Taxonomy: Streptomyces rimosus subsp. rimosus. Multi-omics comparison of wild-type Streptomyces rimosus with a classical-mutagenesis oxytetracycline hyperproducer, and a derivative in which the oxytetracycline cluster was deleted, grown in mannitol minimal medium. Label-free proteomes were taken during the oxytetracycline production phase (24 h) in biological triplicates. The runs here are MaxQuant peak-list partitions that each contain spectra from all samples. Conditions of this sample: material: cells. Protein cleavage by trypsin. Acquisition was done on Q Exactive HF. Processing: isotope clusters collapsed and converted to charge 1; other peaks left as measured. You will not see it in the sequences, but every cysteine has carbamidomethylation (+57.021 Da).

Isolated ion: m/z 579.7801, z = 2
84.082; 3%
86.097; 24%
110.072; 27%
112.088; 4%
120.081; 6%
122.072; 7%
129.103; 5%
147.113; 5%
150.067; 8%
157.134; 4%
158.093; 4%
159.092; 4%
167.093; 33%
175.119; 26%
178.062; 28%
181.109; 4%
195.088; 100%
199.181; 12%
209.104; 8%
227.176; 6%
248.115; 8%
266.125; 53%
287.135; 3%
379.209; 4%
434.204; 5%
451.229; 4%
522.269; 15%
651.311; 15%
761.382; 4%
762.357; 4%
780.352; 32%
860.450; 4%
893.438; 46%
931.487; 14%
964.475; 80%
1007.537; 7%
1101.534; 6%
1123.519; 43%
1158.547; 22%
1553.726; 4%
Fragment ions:
mz,ion
86.10,Imm-L/I
110.07,Imm-H
112.09,Imm-R-NH3
120.08,Imm-F
158.09,y1-NH3
167.09,a2
175.12,y1
181.11,internal-HA-CO
195.09,b2
209.10,internal-HA
248.12,b3-H2O
266.13,b3
287.14,y2-NH3
379.21,b4
434.20,y3-NH3
451.23,y3
522.27,y4
651.31,y5
780.35,y6
893.44,y7
964.48,y8
1101.53,y9
Interpretation: GHAIEEAFER
Match confidence: confident, 99%
Also possible: none
Calculated mass: 1157.5465 Da | Mass error: -0.8 ppm | Matched intensity: 73% | Cleavages seen: 8 of 9 | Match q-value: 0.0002 | Protein: 2-amino-4-hydroxy-6-hydroxymethyldihydropteridine diphosphokinase (folK, A0ABY3Z321) | Protein's organism: Streptomyces rimosus